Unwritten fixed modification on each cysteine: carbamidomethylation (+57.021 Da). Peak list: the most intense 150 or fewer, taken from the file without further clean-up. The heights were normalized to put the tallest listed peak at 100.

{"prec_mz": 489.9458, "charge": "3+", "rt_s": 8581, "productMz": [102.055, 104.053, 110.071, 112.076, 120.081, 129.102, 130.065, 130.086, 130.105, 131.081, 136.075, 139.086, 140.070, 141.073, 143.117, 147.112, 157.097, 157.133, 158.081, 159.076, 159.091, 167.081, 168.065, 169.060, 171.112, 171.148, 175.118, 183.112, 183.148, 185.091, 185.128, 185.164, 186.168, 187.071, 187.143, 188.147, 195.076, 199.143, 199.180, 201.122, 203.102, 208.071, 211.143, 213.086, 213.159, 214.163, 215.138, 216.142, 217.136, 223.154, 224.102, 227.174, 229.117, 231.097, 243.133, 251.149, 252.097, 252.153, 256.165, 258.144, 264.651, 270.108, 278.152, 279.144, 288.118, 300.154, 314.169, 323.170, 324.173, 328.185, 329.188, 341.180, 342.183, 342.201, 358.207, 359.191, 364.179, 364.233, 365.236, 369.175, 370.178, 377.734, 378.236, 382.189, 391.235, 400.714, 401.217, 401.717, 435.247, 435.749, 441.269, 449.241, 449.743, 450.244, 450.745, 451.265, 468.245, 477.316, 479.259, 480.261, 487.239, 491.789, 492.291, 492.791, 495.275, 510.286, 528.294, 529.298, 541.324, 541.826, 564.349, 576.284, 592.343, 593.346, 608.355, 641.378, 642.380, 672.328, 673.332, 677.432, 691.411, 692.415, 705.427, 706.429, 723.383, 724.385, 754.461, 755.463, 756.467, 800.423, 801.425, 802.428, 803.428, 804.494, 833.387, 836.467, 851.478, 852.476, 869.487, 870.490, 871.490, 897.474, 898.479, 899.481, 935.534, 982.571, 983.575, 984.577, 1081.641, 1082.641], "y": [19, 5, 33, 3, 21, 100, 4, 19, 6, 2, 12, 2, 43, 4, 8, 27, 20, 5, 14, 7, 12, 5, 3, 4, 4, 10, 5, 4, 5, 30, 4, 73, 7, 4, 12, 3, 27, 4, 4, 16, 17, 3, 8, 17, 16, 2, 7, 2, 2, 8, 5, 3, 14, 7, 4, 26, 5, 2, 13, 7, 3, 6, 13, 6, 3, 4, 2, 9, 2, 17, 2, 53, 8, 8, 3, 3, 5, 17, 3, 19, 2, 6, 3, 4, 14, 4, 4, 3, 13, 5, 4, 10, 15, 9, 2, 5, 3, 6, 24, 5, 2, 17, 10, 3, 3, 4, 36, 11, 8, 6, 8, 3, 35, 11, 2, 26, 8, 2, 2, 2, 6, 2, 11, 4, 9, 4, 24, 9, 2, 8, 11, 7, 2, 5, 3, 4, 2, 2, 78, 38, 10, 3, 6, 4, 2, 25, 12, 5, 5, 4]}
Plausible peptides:
1. ETGVVIDLLHLMK, probability 0.90
2. KEEVILHDMILK, probability 0.05
Different peptides fit this precursor.
Modifications: none | Formula: C66H114N16O19S | Mass error: -0.8 ppm | Intensity explained: 50% | Backbone bonds with an ion: 11 of 12 | Observed mass: 1466.816 Da | Residues whose order the peaks leave open: E1-T2
Peak annotations (first sequence):
- 102.055: a1
- 104.053: M immonium
- 110.071: H immonium
- 129.102: y1-H2O
- 130.086: y1-NH3
- 130.105: y1-H2O 13C
- 147.112: y1
- 203.102: a2
- 213.086: b2-H2O
- 231.097: b2
- 256.165: internal-GVV
- 258.144: internal-TGV
- 264.651: y4(2+)
- 270.108: b3-H2O
- 278.152: y2
- 288.118: b3
- 328.185: internal-VID
- 329.188: internal-VID 13C
- 342.201: internal-IDL
- 364.233: internal-LLH
- 365.236: internal-LLH 13C
- 369.175: b4-H2O
- 370.178: b4-H2O 13C
- 377.734: y6(2+)
- 378.236: y6(2+) 13C
- 382.189: internal-HLM
- 391.235: y3
- 435.247: y7(2+)
- 435.749: y7(2+) 13C
- 441.269: internal-VIDL
- 468.245: b5-H2O
- 477.316: internal-LLHL
- 479.259: internal-DLLH
- 480.261: internal-DLLH 13C
- 491.789: y8(2+)
- 492.291: y8(2+) 13C
- 492.791: y8(2+) 13C2
- 495.275: internal-LHLM
- 510.286: y4-H2O
- 528.294: y4
- 529.298: y4 13C
- 541.324: y9(2+)
- 541.826: y9(2+) 13C
- 641.378: y5
- 642.380: y5 13C
- 754.461: y6
- 755.463: y6 13C
- 756.467: y6 13C2
- 851.478: y7-H2O
- 852.476: y7-H2O 13C
- 869.487: y7
- 870.490: y7 13C
- 871.490: y7 13C2
- 982.571: y8
- 983.575: y8 13C
- 984.577: y8 13C2
- 1081.641: y9
- 1082.641: y9 13C

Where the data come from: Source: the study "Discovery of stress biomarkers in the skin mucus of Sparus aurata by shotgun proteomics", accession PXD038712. The sample was taken from Sparus aurata. Experimental condition: material: skin mucus; treatment: hypoxia. Enzyme used for proteolysis: trypsin. Measured on Q Exactive.